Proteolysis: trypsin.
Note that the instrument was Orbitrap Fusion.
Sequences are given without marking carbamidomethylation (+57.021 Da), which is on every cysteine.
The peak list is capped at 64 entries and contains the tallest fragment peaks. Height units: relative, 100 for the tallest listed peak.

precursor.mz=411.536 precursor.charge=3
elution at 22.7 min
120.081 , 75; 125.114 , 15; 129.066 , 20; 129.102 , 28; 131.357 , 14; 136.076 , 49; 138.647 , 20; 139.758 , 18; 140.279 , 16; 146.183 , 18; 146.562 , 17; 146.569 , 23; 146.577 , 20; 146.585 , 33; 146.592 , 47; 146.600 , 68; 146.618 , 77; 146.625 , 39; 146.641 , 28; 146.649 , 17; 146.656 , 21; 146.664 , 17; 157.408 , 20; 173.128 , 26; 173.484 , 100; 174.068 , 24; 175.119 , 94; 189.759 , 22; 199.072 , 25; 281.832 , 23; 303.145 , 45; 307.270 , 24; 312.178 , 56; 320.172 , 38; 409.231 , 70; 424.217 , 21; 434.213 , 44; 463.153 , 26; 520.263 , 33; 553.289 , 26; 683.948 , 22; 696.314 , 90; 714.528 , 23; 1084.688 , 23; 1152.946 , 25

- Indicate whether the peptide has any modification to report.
  No, there is none to report.

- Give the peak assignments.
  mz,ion
120.081,imm. F
136.076,imm. Y
175.119,y1
303.145,b2-NH3
312.178,y2
320.172,b2
409.231,y3
434.213,b3
520.263,y4-NH3
696.314,b5

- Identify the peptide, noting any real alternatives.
  YRNFDQPHR, 0.99

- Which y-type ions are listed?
  y1, y2 and y3.

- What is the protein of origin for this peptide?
  Endoribonuclease Dicer (DICER1, Q9UPY3), residues 936 to 944.

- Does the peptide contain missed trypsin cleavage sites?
  1 (after R2).

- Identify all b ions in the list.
  b2, b3 and b5.